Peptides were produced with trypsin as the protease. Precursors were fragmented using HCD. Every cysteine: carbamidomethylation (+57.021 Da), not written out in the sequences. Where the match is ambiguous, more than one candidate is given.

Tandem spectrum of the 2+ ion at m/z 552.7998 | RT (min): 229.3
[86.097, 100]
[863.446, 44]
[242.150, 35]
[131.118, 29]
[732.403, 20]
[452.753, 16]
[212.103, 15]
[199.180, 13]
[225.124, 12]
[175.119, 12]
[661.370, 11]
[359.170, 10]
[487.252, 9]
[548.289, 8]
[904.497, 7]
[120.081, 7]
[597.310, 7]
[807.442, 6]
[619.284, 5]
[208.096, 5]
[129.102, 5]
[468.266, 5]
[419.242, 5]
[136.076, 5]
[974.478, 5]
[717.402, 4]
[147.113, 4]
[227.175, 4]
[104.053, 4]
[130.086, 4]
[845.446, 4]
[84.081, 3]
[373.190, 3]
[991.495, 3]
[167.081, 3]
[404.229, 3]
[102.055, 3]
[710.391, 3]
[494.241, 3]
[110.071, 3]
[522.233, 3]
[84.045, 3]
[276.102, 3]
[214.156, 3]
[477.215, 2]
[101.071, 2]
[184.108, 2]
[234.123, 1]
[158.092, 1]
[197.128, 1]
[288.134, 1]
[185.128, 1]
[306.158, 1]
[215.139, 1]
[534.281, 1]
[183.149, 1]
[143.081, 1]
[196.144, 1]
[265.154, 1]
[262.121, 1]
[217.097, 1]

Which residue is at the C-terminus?
R, that is, arginine.

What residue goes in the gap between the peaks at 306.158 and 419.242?
A difference of 113.084 is observed; it matches leucine or isoleucine (L/I), residue mass 113.084.

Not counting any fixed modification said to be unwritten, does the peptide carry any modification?
Modifications to report: none.

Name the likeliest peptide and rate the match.
LQMALELMR 0.99

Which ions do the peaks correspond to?
86.097 Imm-L/I, 863.446 y7+, 242.150 b2+, 732.403 y6+, 225.124 b2-NH3+, 175.119 y1+, 661.370 y5+, 487.252 y8-H2O++, 548.289 y4+, 419.242 y3+, 974.478 y8-NH3+, 104.053 Imm-M, 373.190 b3+, 991.495 y8+, 102.055 Imm-E, 84.045 Imm-E-H2O, 214.156 a2+, 101.071 Imm-Q, 158.092 y1-NH3+, 185.128 int. AL, 306.158 y2+
Likely co-fragmented peptide: IIPNFYPPLEGHVR/3 at m/z 551.30, with 227.175 b2+, 468.266 y4+, 597.310 y5+, 710.391 y6+, 807.442 y7+, 904.497 y8+